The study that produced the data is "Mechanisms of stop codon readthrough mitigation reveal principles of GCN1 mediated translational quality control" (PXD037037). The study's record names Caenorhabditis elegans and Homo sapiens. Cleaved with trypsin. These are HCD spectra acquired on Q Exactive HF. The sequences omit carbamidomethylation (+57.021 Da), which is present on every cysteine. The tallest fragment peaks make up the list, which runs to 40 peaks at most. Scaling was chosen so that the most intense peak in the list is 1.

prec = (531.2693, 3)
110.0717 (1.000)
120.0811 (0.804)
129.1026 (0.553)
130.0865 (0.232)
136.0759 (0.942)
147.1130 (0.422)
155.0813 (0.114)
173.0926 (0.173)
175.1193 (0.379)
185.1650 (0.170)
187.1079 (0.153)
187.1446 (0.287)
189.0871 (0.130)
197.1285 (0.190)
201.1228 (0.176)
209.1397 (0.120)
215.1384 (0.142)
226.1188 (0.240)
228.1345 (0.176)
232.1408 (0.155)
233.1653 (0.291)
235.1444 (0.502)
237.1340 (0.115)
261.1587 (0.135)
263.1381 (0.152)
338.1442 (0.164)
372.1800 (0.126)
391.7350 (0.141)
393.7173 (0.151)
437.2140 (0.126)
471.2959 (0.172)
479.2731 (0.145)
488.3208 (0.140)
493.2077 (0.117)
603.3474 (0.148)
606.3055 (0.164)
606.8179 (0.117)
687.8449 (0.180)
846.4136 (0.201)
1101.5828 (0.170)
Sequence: AEHVLDLAHIACN(+0.98)K (more likely than not)
Measured neutral mass: 1590.786 Da
Peak identities:
147.1130 y1 +K
493.2077 y4 +ACN(+0.98)
372.1800 y6²⁺ +HI
338.1442 b3 +AEH
437.2140 b4 +V
129.1026 y1-H2O
130.0865 y1-NH3
687.8449 y12-NH3²⁺
173.0926 a2
110.0717 imm H